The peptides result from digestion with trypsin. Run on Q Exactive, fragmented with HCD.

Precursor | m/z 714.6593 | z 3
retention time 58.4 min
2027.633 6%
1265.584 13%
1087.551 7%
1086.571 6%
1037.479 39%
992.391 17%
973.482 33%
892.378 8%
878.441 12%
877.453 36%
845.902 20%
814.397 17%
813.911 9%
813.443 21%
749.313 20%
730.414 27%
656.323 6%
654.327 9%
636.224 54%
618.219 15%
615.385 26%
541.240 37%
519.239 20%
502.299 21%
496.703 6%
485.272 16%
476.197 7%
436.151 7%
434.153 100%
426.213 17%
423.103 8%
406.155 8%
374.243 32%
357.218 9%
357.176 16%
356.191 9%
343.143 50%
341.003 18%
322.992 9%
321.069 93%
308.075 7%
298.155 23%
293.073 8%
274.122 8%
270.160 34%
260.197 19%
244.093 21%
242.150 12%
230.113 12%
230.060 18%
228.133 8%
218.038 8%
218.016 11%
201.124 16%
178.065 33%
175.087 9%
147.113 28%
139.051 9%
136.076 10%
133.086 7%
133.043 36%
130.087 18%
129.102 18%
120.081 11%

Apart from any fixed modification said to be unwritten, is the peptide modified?
Yes, this peptide has carbamidomethylation on C1, carbamidomethylation on C2, oxidation on W4, carbamidomethylation on C9 and oxidation on M10.

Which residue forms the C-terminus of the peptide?
It is lysine (K).

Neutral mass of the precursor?
Applying (m/z − 1.00728) × 3 yields 2140.956 Da.

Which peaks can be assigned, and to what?
y1: 147.113
y2: 260.197
y3: 374.243
y4: 502.299
y5: 615.385
y6: 730.414
y7: 877.453
y8: 1037.479
y8(2+): 519.239
y10: 1265.584
b2: 321.069
b3: 434.153
b4: 636.224
b5: 749.313
b7: 992.391
y1-H2O: 129.102
y1-NH3: 130.087
y3-NH3: 357.218
y4-NH3: 485.272
y7-CH4SO: 813.443
y8-CH4SO: 973.482
y13-H2O(2+): 845.902
b4-H2O: 618.219
a1: 133.043
a2: 293.073
a3: 406.155
int(NL): 228.133
int(IQ): 242.150
int(QD): 244.093
int(C[Carbamidomethyl]L): 274.122
int(C[Carbamidomethyl]M[Oxidation]): 308.075
int(LQN): 356.191
int(IQD): 357.176
int(C[Carbamidomethyl]M[Oxidation]D): 423.103
int(C[Carbamidomethyl]LW[Oxidation]): 476.197

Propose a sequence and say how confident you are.
C[Carbamidomethyl]C[Carbamidomethyl]LW[Oxidation]IQDLC[Carbamidomethyl]M[Oxidation]DLQNLK
Certainty: highly likely, 90%

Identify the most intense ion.
m/z 434.153 is assigned as b3, that is, the first 3 residues (CCL), charge 1+.

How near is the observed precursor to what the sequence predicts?
Calculated m/z 714.6544 implies an error of +6.8 ppm.

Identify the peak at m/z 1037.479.
The identity of the m/z 1037.479 peak is y8: the last 8 residues (CMDLQNLK), charge 1+.

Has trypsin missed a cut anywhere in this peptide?
It has none.